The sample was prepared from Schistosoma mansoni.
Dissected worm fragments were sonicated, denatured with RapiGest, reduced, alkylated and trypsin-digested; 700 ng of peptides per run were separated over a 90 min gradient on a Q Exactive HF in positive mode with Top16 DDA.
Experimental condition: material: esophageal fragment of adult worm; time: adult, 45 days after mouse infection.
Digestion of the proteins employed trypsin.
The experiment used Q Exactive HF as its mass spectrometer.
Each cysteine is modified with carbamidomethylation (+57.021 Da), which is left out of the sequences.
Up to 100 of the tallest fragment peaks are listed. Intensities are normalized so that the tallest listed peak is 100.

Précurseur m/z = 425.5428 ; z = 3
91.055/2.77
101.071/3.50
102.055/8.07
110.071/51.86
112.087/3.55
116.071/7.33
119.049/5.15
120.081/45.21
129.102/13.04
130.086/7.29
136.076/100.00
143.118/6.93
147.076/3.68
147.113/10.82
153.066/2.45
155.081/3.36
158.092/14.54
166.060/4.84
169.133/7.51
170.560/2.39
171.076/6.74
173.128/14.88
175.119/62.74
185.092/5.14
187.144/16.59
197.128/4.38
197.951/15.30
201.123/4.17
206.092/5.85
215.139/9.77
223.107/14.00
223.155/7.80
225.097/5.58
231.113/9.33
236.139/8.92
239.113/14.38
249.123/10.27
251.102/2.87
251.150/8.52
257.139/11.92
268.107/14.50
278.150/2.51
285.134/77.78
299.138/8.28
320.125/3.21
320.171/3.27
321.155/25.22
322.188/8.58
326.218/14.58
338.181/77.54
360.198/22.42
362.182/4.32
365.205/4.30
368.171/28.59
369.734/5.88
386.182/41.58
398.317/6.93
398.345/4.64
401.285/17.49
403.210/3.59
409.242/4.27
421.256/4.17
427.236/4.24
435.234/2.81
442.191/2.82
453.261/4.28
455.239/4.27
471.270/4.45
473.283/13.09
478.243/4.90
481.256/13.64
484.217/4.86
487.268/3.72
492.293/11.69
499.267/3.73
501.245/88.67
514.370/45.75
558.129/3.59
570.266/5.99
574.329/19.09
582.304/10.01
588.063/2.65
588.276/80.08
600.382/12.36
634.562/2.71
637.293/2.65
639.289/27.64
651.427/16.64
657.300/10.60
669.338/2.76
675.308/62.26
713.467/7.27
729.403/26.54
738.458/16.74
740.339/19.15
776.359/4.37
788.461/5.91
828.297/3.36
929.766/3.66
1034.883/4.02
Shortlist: {"FHTITSSYYR": "near certain, 99%"}
Chemical formula: C59H83N15O17
Monoisotopic mass: 1273.6091 Da
Mass error: -2.0 ppm
Matched intensity: 60%
Cleavages seen: 8 of 9
Protein: Ras-related protein Rab-13 (Q26554)
Protein positions: 71-80
Protein's organism: Schistosoma mansoni
Precursor neutral mass: 1273.607 Da
Residues the ladder does not order: F1-H2
Matched peaks: [(110.071, "H immonium"), (112.087, "R-NH3 immonium"), (120.081, "F immonium"), (136.076, "Y immonium"), (158.092, "y1-NH3"), (175.119, "y1"), (187.144, "internal TI-CO"), (197.128, "internal TI-H2O"), (215.139, "internal TI"), (223.107, "internal SY-CO"), (239.113, "internal HT"), (251.102, "internal SY"), (257.139, "a2"), (285.134, "b2"), (320.171, "y2-H2O"), (321.155, "y2-NH3"), (338.181, "y2"), (368.171, "b3-H2O"), (386.182, "b3"), (471.270, "a4"), (481.256, "b4-H2O"), (484.217, "y3-NH3"), (499.267, "b4"), (501.245, "y3"), (570.266, "y4-H2O"), (582.304, "b5-H2O"), (588.276, "y4"), (657.300, "y5-H2O"), (669.338, "b6-H2O"), (675.308, "y5"), (776.359, "y6")]